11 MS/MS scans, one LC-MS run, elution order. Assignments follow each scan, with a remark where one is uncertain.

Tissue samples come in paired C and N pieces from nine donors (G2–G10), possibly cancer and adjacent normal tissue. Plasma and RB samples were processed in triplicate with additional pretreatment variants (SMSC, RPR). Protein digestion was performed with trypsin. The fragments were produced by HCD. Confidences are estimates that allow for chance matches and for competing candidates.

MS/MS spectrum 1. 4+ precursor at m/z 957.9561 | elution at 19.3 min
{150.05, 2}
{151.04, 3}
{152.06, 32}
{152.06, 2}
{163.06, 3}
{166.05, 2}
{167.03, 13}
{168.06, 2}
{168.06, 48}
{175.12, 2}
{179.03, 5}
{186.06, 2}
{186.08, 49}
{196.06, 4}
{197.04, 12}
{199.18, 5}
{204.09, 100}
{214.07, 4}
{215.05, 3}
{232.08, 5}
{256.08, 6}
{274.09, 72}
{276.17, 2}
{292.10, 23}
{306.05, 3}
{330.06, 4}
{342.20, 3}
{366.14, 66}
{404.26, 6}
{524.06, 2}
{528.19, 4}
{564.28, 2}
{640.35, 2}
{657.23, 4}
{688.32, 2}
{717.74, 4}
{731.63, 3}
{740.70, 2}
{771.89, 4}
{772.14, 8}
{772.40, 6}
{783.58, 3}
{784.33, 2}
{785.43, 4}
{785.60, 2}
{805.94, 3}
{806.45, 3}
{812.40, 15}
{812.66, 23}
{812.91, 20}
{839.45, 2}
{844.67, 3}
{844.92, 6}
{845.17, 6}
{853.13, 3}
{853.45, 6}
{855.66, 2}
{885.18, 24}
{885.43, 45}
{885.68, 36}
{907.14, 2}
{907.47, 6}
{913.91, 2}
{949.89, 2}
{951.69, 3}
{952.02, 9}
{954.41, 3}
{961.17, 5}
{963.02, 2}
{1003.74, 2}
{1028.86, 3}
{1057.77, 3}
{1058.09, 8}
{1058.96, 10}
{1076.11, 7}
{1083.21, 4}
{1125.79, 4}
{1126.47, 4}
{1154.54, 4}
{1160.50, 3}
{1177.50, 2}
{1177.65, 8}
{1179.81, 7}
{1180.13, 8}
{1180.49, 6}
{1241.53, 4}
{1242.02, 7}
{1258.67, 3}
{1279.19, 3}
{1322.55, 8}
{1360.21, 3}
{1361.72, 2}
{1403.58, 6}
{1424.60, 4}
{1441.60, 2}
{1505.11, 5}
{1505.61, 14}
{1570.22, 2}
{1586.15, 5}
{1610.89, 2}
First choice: no peptide assigned

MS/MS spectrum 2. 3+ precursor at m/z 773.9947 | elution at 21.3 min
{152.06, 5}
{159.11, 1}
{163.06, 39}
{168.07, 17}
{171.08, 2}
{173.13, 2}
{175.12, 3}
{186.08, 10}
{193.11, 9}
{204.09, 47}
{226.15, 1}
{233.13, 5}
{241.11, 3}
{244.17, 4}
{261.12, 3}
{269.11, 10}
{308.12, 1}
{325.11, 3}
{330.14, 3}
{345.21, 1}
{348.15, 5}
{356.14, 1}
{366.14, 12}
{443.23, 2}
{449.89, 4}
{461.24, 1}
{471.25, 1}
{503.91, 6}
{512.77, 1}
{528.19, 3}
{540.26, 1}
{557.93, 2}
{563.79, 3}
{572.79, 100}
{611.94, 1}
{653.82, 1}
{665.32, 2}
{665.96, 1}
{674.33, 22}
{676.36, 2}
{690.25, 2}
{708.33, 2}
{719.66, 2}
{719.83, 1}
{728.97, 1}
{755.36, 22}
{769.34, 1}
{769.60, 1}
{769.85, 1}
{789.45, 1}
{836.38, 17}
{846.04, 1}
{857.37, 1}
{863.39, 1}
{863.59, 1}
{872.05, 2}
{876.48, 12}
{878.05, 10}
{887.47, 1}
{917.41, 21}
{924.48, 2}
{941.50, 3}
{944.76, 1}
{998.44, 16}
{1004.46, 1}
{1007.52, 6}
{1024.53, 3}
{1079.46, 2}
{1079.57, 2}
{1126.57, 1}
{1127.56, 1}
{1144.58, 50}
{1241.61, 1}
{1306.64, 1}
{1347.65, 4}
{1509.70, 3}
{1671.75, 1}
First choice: HMSLALN(HexNAc2Hex6)R
ID confidence: good, 90%
Also possible: none found
Chemical formula: C91H154N16O51S; Precursor error: -2.0 ppm; Explained intensity: 67%
Fragment assignments: 175.12 y1 | 269.11 b2 | 356.14 b3 | 540.26 b5 | 241.11 a2 | 168.07 HexNAc-2H2O oxonium | 186.08 HexNAc-H2O oxonium | 204.09 HexNAc oxonium | 366.14 HexHexNAc oxonium | 449.89 Y2^3 | 471.25 Y0^2 | 503.91 Y3^3 | 528.19 Hex2HexNAc oxonium | 557.93 Y4^3 | 572.79 Y1^2 | 611.94 Y5^3 | 674.33 Y2^2 | 755.36 Y3^2 | 836.38 Y4^2 | 917.41 Y5^2 | 941.50 Y0 | 1144.58 Y1 | 1347.65 Y2 | 1509.70 Y3 | 1671.75 Y4

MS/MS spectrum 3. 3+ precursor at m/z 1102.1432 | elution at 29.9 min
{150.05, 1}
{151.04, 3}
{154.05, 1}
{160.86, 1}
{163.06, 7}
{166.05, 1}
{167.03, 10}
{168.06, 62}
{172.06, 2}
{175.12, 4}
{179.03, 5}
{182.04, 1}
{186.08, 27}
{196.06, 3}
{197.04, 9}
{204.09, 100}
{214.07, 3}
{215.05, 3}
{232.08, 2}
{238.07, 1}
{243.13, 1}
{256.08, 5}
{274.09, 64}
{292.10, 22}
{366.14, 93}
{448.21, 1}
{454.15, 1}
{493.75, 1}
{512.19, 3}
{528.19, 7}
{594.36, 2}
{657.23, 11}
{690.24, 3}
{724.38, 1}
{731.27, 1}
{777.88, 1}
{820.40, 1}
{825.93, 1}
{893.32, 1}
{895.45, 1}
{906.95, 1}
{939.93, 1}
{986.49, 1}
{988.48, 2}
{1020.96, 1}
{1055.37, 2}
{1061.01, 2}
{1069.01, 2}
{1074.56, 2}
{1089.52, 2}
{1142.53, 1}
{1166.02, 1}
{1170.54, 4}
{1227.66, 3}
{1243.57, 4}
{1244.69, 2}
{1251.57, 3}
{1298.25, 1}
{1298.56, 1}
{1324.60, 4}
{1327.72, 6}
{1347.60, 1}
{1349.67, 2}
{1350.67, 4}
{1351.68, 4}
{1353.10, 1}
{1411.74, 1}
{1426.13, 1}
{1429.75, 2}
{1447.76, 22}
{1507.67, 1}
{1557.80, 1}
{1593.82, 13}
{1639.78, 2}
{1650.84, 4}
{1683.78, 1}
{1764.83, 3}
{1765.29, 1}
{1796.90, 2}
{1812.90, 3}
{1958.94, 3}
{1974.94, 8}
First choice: IETILLN(HexNAc4Hex5Fuc1NeuAc1)GTDR
ID confidence: good, 90%
Also possible: none found
Chemical formula: C132H222N20O76; Precursor error: -1.3 ppm; Explained intensity: 76%
Fragment assignments: 175.12 y1 | 448.21 y4 | 243.13 b2 | 168.06 HexNAc-2H2O oxonium | 186.08 HexNAc-H2O oxonium | 204.09 HexNAc oxonium | 274.09 NeuAc-H2O oxonium | 292.10 NeuAc oxonium | 366.14 HexHexNAc oxonium | 512.19 HexHexNAcFuc oxonium | 528.19 Hex2HexNAc oxonium | 657.23 HexHexNAcNeuAc oxonium | 724.38 Y1^2 | 825.93 Y2^2 | 906.95 Y3^2 | 1069.01 Y5^2 | 1244.69 Y0 | 1447.76 Y1 | 1593.82 Y1+Fuc | 1650.84 Y2 | 1796.90 Y2+Fuc | 1812.90 Y3 | 1974.94 Y4

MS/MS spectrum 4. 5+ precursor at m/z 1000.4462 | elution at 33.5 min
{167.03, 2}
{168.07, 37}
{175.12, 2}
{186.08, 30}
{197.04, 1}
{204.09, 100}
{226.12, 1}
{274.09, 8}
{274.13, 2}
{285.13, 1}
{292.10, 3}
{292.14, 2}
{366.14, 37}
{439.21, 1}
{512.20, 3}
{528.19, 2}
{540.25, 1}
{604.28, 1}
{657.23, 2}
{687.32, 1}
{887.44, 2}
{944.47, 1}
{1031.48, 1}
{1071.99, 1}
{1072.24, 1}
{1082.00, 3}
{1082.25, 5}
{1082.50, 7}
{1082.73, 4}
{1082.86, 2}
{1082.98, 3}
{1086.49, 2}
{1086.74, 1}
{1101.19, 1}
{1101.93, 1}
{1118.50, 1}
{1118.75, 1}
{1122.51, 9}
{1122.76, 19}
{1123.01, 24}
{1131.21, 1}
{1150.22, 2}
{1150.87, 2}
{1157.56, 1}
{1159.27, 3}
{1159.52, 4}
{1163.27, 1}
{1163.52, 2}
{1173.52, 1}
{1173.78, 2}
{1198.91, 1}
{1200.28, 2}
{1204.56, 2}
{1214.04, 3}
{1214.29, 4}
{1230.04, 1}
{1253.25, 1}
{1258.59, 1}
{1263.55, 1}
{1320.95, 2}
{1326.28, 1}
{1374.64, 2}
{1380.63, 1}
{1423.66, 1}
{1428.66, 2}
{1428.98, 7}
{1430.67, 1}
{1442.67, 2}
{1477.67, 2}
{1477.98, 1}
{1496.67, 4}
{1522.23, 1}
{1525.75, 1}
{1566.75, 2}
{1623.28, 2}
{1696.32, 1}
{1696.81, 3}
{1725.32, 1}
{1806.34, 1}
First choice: GPHFTFSLGSGSLQNDWEVSKINGTHAR plus an N-glycan near 1956 Da; its composition is open
ID confidence: good, 90%
Also possible: none found
Fragment assignments: 175.12 y1 | 292.14 b3 | 439.21 b4 | 540.25 b5 | 687.32 b6 | 887.44 b8 | 944.47 b9 | 1031.48 b10 | 274.13 b3-H2O | 168.07 HexNAc-2H2O oxonium | 186.08 HexNAc-H2O oxonium | 204.09 HexNAc oxonium | 366.14 HexHexNAc oxonium | 512.20 HexHexNAcFuc oxonium | 528.19 Hex2HexNAc oxonium | 1131.21 Y1+Fuc^3 | 1150.22 Y2^3 | 1198.91 Y2+Fuc^3 | 1623.28 Y1^2 | 285.13 internal HF

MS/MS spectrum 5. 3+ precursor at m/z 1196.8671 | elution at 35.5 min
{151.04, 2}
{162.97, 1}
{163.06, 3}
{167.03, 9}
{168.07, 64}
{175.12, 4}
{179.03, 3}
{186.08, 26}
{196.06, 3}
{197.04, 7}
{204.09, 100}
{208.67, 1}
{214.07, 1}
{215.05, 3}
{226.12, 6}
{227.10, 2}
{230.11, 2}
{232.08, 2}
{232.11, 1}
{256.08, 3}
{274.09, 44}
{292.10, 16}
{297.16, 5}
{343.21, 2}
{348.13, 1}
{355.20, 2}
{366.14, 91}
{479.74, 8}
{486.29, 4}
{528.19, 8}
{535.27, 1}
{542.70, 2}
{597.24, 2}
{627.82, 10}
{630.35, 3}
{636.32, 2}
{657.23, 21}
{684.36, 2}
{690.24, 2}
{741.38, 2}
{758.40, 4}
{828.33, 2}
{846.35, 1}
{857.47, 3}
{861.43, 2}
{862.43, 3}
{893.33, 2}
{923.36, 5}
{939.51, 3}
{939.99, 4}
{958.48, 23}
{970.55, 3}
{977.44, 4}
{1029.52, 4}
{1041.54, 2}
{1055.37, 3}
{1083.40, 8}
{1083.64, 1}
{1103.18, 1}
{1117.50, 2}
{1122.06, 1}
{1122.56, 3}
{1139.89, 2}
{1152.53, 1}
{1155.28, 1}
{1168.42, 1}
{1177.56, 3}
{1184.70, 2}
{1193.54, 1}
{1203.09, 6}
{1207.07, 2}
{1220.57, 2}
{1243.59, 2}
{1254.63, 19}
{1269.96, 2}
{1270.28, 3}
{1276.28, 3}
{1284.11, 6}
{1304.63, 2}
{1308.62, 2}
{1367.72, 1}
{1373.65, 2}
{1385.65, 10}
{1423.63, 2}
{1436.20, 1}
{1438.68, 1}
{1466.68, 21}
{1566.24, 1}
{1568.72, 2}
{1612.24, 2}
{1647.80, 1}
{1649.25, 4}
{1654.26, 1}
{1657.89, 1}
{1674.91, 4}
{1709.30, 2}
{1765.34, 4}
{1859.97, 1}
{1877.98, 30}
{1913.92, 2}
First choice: TQN(HexNAc4Hex5NeuAc1)FTLLVQGSPELK
ID confidence: good, 90%
Also possible: none found
Chemical formula: C148H242N24O77; Precursor error: +1.0 ppm; Explained intensity: 63%
Fragment assignments: 486.29 y4 | 630.35 y6 | 758.40 y7 | 857.47 y8 | 970.55 y9 | 1083.64 y10 | 1184.70 y11 | 230.11 b2 | 741.38 y7-NH3 | 168.07 HexNAc-2H2O oxonium | 186.08 HexNAc-H2O oxonium | 204.09 HexNAc oxonium | 274.09 NeuAc-H2O oxonium | 292.10 NeuAc oxonium | 366.14 HexHexNAc oxonium | 528.19 Hex2HexNAc oxonium | 657.23 HexHexNAcNeuAc oxonium | 939.51 Y1^2 | 1122.06 Y3^2 | 1203.09 Y4^2 | 1284.11 Y5^2 | 1674.91 Y0 | 1877.98 Y1 | 227.10 internal PE | 1122.56 Y3^2 13C

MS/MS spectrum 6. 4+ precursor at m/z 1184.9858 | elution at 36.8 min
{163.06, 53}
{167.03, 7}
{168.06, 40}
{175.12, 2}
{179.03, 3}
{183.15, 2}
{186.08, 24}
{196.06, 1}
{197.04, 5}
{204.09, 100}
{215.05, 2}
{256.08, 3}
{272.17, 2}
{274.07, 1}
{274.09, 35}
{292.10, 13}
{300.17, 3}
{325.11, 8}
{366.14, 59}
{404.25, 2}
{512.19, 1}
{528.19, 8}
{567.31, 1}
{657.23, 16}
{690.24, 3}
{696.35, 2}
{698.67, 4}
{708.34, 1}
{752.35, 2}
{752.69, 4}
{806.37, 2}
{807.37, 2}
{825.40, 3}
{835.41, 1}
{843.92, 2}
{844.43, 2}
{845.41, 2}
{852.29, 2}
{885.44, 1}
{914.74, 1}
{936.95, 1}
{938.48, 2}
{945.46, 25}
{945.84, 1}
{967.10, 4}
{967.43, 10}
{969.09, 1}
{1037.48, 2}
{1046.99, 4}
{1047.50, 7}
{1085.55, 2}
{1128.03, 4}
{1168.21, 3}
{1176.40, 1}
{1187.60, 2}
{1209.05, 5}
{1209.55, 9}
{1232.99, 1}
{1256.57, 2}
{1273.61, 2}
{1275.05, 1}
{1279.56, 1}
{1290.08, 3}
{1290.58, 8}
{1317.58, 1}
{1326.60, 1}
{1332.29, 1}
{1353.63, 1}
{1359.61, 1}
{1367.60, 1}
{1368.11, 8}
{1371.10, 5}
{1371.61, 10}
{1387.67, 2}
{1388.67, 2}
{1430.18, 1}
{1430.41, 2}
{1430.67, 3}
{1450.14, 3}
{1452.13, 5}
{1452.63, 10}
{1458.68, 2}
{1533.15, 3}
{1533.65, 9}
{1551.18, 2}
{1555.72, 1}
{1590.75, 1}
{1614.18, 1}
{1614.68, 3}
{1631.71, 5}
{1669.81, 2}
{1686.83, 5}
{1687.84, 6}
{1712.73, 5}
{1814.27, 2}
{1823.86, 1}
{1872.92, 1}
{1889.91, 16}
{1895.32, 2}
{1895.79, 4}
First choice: LWN(HexNAc6Hex5Fuc1NeuAc3)STFLEEYSAVK picked at isotope +2
ID confidence: good, 90%
Also possible: none found
Chemical formula: C196H304N26O107; Explained intensity: 65%
Fragment assignments: 404.25 y4 | 567.31 y5 | 696.35 y6 | 825.40 y7 | 938.48 y8 | 1085.55 y9 | 1273.61 y11 | 1387.67 y12 | 300.17 b2 | 807.37 y7-H2O | 1555.72 y13-H2O | 844.43 b7-H2O | 845.41 b7-NH3 | 272.17 a2 | 168.06 HexNAc-2H2O oxonium | 186.08 HexNAc-H2O oxonium | 204.09 HexNAc oxonium | 274.09 NeuAc-H2O oxonium | 292.10 NeuAc oxonium | 366.14 HexHexNAc oxonium | 512.19 HexHexNAcFuc oxonium | 528.19 Hex2HexNAc oxonium | 657.23 HexHexNAcNeuAc oxonium | 752.35 Y3^3 | 806.37 Y4^3 | 843.92 Y0^2 | 945.46 Y1^2 | 1046.99 Y2^2 | 1128.03 Y3^2 | 1209.05 Y4^2 | 1290.08 Y5^2 | 1686.83 Y0 | 1889.91 Y1 | 752.69 Y3^3 13C | 1047.50 Y2^2 13C | 1209.55 Y4^2 13C | 1290.58 Y5^2 13C | 1388.67 y12 13C | 1687.84 Y0 13C

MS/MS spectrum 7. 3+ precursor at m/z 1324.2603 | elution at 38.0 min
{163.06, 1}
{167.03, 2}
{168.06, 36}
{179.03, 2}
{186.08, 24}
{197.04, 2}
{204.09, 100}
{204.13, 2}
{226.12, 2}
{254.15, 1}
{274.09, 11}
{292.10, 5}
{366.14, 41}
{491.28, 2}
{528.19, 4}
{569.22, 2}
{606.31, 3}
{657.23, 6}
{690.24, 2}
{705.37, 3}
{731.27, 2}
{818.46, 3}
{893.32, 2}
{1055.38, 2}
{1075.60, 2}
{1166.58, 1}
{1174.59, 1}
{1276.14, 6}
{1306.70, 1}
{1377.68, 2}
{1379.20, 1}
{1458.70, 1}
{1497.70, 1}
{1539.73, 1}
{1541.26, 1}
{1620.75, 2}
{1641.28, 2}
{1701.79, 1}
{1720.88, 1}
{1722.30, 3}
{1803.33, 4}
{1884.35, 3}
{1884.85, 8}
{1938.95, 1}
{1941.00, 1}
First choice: GLTLQNSQWMNGTVIVDSTVGK, glycosylated (about 1623 Da of glycan, composition uncertain)
ID confidence: good, 90%
Also possible: none found
Fragment assignments: 204.13 y2 | 491.28 y5 | 606.31 y6 | 705.37 y7 | 818.46 y8 | 1075.60 y11 | 254.15 b3-H2O | 168.06 HexNAc-2H2O oxonium | 186.08 HexNAc-H2O oxonium | 204.09 HexNAc oxonium | 366.14 HexHexNAc oxonium | 528.19 Hex2HexNAc oxonium | 1174.59 Y0^2 | 1276.14 Y1^2 | 1377.68 Y2^2 | 1458.70 Y3^2 | 1539.73 Y4^2 | 1620.75 Y5^2

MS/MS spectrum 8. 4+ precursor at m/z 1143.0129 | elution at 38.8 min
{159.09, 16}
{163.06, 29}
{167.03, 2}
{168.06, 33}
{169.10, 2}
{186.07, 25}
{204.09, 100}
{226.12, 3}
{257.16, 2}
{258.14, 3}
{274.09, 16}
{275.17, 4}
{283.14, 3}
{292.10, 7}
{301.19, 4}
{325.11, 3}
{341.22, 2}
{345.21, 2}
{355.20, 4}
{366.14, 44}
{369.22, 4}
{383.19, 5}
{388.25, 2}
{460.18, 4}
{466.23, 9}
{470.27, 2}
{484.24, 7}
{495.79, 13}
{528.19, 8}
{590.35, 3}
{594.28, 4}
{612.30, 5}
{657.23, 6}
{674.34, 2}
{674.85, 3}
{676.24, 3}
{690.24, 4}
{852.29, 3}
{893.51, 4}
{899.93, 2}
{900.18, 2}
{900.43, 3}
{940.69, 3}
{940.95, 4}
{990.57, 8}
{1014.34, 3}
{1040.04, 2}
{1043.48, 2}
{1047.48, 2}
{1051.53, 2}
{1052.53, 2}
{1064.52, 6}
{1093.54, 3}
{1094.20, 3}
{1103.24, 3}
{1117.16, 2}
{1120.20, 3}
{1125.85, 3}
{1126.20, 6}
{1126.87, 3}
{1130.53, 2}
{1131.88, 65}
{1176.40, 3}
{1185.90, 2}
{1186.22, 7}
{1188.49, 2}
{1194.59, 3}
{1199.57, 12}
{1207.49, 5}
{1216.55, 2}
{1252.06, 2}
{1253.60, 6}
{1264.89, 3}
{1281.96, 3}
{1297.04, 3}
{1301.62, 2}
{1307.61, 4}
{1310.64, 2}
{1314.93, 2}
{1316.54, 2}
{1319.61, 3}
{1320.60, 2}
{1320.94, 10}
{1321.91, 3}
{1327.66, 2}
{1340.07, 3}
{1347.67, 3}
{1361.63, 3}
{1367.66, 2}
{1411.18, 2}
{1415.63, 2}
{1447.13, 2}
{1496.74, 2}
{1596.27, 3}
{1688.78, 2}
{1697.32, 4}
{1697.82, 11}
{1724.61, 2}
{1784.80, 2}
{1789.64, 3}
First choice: DTWGLSDEHFQPRPEAVQFFNVTTLQK plus an N-glycan near 1378 Da; its composition is open
ID confidence: good, 90%
Also possible: none found
Fragment assignments: 275.17 y2 | 388.25 y3 | 590.35 y5 | 345.21 y6^2 | 460.18 b4 | 1188.49 b10 | 1316.54 b11 | 1047.48 b18^2 | 257.16 y2-H2O | 258.14 y2-NH3 | 168.06 HexNAc-2H2O oxonium | 186.07 HexNAc-H2O oxonium | 204.09 HexNAc oxonium | 366.14 HexHexNAc oxonium | 528.19 Hex2HexNAc oxonium | 899.93 Y2^4 | 1131.88 Y1^3 | 1199.57 Y2^3 | 1253.60 Y3^3 | 1307.61 Y4^3 | 1361.63 Y5^3 | 1697.32 Y1^2 | 226.12 internal QP | 159.09 imm(W) | 900.18 Y2^4 13C | 900.43 Y2^4 13C2 | 1697.82 Y1^2 13C

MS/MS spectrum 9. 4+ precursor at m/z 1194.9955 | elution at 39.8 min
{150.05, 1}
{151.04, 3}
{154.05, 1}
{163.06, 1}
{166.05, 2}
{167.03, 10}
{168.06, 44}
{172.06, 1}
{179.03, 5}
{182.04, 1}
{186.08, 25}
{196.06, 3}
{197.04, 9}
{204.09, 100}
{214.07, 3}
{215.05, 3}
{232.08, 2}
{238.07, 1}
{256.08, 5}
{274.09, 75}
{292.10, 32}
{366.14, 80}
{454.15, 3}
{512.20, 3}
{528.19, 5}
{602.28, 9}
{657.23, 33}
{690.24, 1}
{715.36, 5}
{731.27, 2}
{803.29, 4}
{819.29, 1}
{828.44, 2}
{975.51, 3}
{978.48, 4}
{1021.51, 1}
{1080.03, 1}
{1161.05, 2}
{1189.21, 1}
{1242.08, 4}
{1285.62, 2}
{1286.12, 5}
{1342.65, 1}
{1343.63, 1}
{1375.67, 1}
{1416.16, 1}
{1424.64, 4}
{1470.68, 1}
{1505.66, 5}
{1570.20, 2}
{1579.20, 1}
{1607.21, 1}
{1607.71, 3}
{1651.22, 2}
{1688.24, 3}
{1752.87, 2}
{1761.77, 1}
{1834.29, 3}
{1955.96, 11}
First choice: YTGNASALFILPDQDK with an N-glycan of about 3024 Da, composition not settled
ID confidence: good, 90%
Also possible: none found
Fragment assignments: 602.28 y5 | 715.36 y6 | 828.44 y7 | 975.51 y8 | 1021.51 b10-NH3 | 168.06 HexNAc-2H2O oxonium | 186.08 HexNAc-H2O oxonium | 204.09 HexNAc oxonium | 274.09 NeuAc-H2O oxonium | 292.10 NeuAc oxonium | 366.14 HexHexNAc oxonium | 512.20 HexHexNAcFuc oxonium | 528.19 Hex2HexNAc oxonium | 657.23 HexHexNAcNeuAc oxonium | 978.48 Y1^2 | 1080.03 Y2^2 | 1161.05 Y3^2 | 1242.08 Y4^2 | 1752.87 Y0 | 1955.96 Y1

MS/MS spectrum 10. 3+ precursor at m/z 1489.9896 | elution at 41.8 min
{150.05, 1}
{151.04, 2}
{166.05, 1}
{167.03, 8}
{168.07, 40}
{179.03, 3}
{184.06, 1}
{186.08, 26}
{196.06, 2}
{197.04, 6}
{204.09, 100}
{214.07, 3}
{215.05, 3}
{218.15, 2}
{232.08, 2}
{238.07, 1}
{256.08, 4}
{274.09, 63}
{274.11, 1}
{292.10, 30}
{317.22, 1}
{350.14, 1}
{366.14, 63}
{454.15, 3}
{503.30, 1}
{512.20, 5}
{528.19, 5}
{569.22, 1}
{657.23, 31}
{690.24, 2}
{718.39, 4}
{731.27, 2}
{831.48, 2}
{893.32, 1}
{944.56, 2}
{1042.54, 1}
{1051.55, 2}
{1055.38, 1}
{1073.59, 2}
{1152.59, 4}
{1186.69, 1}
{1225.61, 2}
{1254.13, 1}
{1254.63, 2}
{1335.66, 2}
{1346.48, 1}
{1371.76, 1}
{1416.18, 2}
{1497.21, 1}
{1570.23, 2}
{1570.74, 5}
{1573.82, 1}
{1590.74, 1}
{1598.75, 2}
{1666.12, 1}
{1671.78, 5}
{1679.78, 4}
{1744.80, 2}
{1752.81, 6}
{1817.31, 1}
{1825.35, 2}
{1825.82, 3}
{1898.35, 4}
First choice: VLSNNSDANLELINTWVAK with an N-glycan of about 2367 Da, composition not settled
ID confidence: good, 90%
Also possible: none found
Fragment assignments: 218.15 y2 | 317.22 y3 | 503.30 y4 | 718.39 y6 | 831.48 y7 | 944.56 y8 | 1073.59 y9 | 1186.69 y10 | 1371.76 y12 | 1573.82 y14 | 168.07 HexNAc-2H2O oxonium | 186.08 HexNAc-H2O oxonium | 204.09 HexNAc oxonium | 274.09 NeuAc-H2O oxonium | 292.10 NeuAc oxonium | 366.14 HexHexNAc oxonium | 528.19 Hex2HexNAc oxonium | 657.23 HexHexNAcNeuAc oxonium | 1152.59 Y1^2 | 1254.13 Y2^2 | 1416.18 Y4^2 | 1497.21 Y5^2 | 1254.63 Y2^2 13C

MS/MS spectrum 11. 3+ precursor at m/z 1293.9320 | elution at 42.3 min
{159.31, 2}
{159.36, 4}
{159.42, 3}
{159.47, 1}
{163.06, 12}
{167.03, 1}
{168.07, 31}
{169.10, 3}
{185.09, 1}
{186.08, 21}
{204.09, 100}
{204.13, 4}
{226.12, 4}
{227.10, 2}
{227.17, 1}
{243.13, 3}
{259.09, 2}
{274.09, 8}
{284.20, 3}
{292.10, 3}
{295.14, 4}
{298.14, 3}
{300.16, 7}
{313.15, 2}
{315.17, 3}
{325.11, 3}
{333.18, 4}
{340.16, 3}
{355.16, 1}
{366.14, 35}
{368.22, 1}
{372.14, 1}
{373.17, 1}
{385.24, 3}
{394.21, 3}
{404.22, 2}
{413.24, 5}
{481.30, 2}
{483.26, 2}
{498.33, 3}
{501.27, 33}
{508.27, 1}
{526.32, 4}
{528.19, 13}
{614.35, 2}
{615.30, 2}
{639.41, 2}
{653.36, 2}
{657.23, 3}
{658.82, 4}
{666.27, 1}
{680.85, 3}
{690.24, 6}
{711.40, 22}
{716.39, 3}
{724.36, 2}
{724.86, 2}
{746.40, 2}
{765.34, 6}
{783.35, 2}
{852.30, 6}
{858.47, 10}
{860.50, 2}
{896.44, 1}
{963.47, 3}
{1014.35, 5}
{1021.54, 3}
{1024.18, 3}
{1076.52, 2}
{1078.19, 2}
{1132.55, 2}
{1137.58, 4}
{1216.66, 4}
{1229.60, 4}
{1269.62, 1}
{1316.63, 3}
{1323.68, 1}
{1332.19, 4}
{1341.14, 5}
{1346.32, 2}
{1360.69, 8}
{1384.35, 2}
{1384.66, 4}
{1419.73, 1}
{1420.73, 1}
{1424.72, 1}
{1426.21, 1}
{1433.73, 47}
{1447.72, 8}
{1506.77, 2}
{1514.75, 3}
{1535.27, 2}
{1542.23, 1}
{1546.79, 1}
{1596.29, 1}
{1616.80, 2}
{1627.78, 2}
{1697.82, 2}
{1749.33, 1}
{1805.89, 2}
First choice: LEGLLLGYGSNVSPNQYFPLPAEGK with an N-glycan of about 1216 Da, composition not settled
ID confidence: good, 90%
Also possible: none found
Fragment assignments: 204.13 y2 | 333.18 y3 | 404.22 y4 | 501.27 y5 | 614.35 y6 | 711.40 y7 | 858.47 y8 | 1021.54 y9 | 1360.69 y12 | 680.85 y12^2 | 1447.72 y13 | 724.36 y13^2 | 1546.79 y14 | 243.13 b2 | 300.16 b3 | 413.24 b4 | 526.32 b5 | 639.41 b6 | 1216.66 b12 | 1805.89 b17 | 315.17 y3-H2O | 483.26 y5-H2O | 385.24 a4 | 498.33 a5 | 168.07 HexNAc-2H2O oxonium | 186.08 HexNAc-H2O oxonium | 204.09 HexNAc oxonium | 366.14 HexHexNAc oxonium | 528.19 Hex2HexNAc oxonium | 1332.19 Y0^2 | 1433.73 Y1^2 | 1535.27 Y2^2 | 169.10 internal PA | 185.09 internal SP | 227.17 internal LL | 284.20 internal GLL | 298.14 internal PAE | 340.16 internal PNQ | 355.16 internal PAEG | 724.86 y13^2 13C